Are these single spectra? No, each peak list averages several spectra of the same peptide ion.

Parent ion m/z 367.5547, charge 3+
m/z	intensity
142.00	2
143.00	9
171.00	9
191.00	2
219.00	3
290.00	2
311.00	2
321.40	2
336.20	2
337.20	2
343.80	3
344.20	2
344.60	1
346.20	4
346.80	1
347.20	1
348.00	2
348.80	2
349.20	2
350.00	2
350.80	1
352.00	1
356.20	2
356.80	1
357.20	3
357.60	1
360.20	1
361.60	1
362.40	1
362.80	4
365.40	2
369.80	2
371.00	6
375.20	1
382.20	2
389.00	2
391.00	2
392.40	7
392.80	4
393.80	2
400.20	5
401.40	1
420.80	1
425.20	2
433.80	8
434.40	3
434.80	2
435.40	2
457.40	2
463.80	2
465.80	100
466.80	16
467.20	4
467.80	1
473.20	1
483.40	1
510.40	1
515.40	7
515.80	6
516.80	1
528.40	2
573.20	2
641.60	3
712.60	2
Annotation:
mz,ion
400.20,y4
392.40,y8++
465.80,y9++ +M(ox)
515.40,y10++ +V
171.00,b2 +AV
573.20,b6
382.20,y4-H2O
143.00,a2
401.40,y4 iso1
Plausible peptides:
1. AVM(ox)AAIKPGVK (0.99)
PTMs: oxidation on M3
Calculated monoisotopic mass: 1099.6424 Da
Cleavages seen: 5 of 10
Residues whose order the peaks leave open: A4-I6, P8-K11

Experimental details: Species: Danio rerio. Spectra were acquired by CID fragmentation. The fragment scans are low resolution (about ±0.5 m/z).